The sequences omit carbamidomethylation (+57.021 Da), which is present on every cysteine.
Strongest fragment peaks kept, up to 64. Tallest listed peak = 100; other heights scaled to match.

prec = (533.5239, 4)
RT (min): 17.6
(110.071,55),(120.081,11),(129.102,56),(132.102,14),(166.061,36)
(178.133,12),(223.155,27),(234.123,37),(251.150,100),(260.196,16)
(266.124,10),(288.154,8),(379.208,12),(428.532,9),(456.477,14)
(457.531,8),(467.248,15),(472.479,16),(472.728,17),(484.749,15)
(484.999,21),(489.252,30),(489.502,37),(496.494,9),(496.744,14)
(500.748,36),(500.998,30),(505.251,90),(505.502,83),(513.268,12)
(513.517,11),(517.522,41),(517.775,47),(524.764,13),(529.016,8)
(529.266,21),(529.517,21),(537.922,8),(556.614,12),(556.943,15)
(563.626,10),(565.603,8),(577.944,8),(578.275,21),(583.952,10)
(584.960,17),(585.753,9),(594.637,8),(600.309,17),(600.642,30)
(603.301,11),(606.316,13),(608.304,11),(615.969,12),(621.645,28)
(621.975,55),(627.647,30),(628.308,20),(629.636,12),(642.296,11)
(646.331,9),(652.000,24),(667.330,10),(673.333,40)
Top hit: LHQSHEEREHAEKLM(ox)KL, probability 0.99
Modifications: oxidation on M15; Calculated mass: 2130.0640 Da; Precursor mass error: +1.2 ppm; Share of listed intensity explained: 47%; Protein match: Ferritin heavy chain (FTH1, P02794); Location: 57-73; Species: Homo sapiens; Neutral mass: 2130.066 Da
Assigned peaks:
(110.071,55) <immonium H>,(120.081,11) <?>,(129.102,56) <?>,(132.102,14) <y(1)>,(166.061,36) <?>
(178.133,12) <?>,(223.155,27) <a(2)>,(234.123,37) <?>,(251.150,100) <b(2)>,(260.196,16) <y(2)>
(266.124,10) <?>,(288.154,8) <?>,(379.208,12) <b(3)>,(428.532,9) <b(10)+++>,(456.477,14) <?>
(457.531,8) <?>,(467.248,15) <y(11)+++>,(472.479,16) <?>,(472.728,17) <?>,(484.749,15) <?>
(484.999,21) <?>,(489.252,30) <?>,(489.502,37) <?>,(496.494,9) <?>,(496.744,14) <?>
(500.748,36) <?>,(500.998,30) <?>,(505.251,90) <y(16)++++>,(505.502,83) <y(16)++++ iso1>,(513.268,12) <?>
(513.517,11) <?>,(517.522,41) <precursor-CH4SO++++>,(517.775,47) <precursor-CH4SO++++ iso1>,(524.764,13) <?>,(529.016,8) <precursor-H2O++++>
(529.266,21) <precursor-NH3++++>,(529.517,21) <precursor-NH3++++ iso1>,(537.922,8) <b(13)+++>,(556.614,12) <?>,(556.943,15) <?>
(563.626,10) <?>,(565.603,8) <?>,(577.944,8) <?>,(578.275,21) <?>,(583.952,10) <?>
(584.960,17) <y(14)+++>,(585.753,9) <?>,(594.637,8) <?>,(600.309,17) <?>,(600.642,30) <?>
(603.301,11) <b(5)>,(606.316,13) <?>,(608.304,11) <?>,(615.969,12) <?>,(621.645,28) <?>
(621.975,55) <?>,(627.647,30) <y(15)+++>,(628.308,20) <?>,(629.636,12) <?>,(642.296,11) <b(10)++>
(646.331,9) <?>,(652.000,24) <?>,(667.330,10) <b(16)+++>,(673.333,40) <y(16)+++>

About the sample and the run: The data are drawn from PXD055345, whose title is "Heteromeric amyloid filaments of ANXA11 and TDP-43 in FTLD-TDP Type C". The sample analysed here came from Homo sapiens. Recorded for this sample: material: prefrontal cortex, sarkosyl-insoluble filament extract; clinical group: FTLD-TDP type C; extract: sarkosyl-insoluble, chymotrypsin digest; fraction: 1. enzyme=chymotrypsin. Precursors were fragmented using HCD; instrument: Q Exactive Plus.